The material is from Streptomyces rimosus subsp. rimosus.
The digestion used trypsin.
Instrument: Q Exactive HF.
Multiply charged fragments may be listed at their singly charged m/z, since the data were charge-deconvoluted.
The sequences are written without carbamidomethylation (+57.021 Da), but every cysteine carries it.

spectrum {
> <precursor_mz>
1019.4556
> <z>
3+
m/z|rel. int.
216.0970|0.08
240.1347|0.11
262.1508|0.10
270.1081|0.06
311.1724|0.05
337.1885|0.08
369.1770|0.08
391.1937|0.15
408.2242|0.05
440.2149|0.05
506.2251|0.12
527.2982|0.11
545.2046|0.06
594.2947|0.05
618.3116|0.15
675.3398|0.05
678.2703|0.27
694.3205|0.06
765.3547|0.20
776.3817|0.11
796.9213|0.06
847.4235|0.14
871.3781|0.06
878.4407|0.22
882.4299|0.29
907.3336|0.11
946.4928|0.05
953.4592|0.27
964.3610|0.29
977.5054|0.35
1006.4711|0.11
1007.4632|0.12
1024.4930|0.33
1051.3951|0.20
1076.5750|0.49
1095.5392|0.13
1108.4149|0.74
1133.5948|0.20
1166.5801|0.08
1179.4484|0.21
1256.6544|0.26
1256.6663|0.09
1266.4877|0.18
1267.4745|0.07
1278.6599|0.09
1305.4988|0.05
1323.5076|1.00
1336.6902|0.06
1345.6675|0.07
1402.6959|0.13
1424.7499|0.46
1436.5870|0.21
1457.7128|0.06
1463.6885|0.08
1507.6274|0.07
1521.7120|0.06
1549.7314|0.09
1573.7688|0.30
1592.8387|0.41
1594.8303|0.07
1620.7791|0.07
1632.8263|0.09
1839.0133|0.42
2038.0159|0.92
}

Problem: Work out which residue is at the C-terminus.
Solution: That is arginine (R).

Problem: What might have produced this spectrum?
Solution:
  SQESPHVLVVGPDGM[Oxidation]ALGSAGSGGGDGDDESR: 0.99

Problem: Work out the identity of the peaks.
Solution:
y2+	262.1508
y3+	391.1937
y4+	506.2251
y6+	678.2703
y9+	907.3336
y10+	964.3610
y11+	1051.3951
y12+	1108.4149
y13+	1179.4484
y14+	1266.4877
y15+	1323.5076
y16+	1436.5870
y17+	1507.6274
b2+	216.0970
b7+	765.3547
b8+	878.4407
b9+	977.5054
b10+	1076.5750
b11+	1133.5948
b13+	1345.6675
b14+	1402.6959
b15+	1549.7314
b16+	1620.7791
y15-H2O+	1305.4988
int GPD	270.1081
int VGPD	369.1770

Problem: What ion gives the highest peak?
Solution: The ion at m/z 1323.5076 is y15+, corresponding to the last 15 residues (GSAGSGGGDGDDESR), charge 1+.

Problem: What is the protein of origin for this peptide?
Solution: Bacterial proteasome activator (SRIMR7_20035, A0ABY3Z2E5), residues 9 to 40.

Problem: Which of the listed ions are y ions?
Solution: y2, y3, y4, y6, y9, y10, y11, y12, y13, y14, y15, y16 and y17.